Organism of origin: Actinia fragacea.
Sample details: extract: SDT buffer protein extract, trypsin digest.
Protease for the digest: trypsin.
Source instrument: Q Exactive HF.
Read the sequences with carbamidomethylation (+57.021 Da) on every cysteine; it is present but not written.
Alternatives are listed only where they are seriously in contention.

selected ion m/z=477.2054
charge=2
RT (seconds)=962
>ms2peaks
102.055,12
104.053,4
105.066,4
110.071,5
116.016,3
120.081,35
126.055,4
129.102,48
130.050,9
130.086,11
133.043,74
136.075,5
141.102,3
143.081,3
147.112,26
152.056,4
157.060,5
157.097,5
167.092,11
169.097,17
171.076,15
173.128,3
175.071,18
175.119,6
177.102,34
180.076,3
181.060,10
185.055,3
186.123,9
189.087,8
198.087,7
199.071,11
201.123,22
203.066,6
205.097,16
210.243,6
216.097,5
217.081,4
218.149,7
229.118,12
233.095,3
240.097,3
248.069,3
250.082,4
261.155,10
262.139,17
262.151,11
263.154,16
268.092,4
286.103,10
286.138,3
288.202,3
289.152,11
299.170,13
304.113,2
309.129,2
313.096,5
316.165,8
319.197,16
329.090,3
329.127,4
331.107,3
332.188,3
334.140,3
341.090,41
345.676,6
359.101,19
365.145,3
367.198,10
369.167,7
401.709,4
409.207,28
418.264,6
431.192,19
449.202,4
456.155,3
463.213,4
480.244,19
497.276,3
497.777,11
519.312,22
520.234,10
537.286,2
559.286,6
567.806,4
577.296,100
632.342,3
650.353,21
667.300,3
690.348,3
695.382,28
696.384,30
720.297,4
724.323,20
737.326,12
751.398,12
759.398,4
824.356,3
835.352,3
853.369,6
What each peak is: 147.112 -> y1 +K | 262.139 -> y2 +D | 409.207 -> y3 +F | 480.244 -> y4 +A | 577.296 -> y5 +P | 289.152 -> y5++ | 737.326 -> y6 +C | 369.167 -> y6++ | 824.356 -> y7 +S | 217.081 -> b2 +ES | 129.102 -> y1-H2O | 130.086 -> y1-NH3 | 463.213 -> y4-NH3 | 559.286 -> y5-H2O | 720.297 -> y6-NH3 | 199.071 -> b2-H2O | 359.101 -> b3-H2O | 456.155 -> b4-H2O | 102.055 -> a1 | 189.087 -> a2 | 316.165 -> internal-PAF | 329.127 -> internal-CPA | 334.140 -> internal-AFD | 431.192 -> internal-PAFD | 120.081 -> imm F | 133.043 -> imm C(cam)
Rank 1: ESCPAFDK
Confidence: 99%
Explained intensity: 44%
Bonds covered: 7 of 7
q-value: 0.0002
Protein: heme oxygenase (biliverdin-producing) (LOC116298139, A0A6P8I4I4)
Position in protein: 96-103
Observed mass: 952.396 Da
Looks chimeric with: DSTMTVTAK (2+, m/z 477.23): 203.066 -> b2 | 218.149 -> y2 | 304.113 -> b3 | 319.197 -> y3 | 418.264 -> y4 | 519.312 -> y5 | 650.353 -> y6 | 751.398 -> y7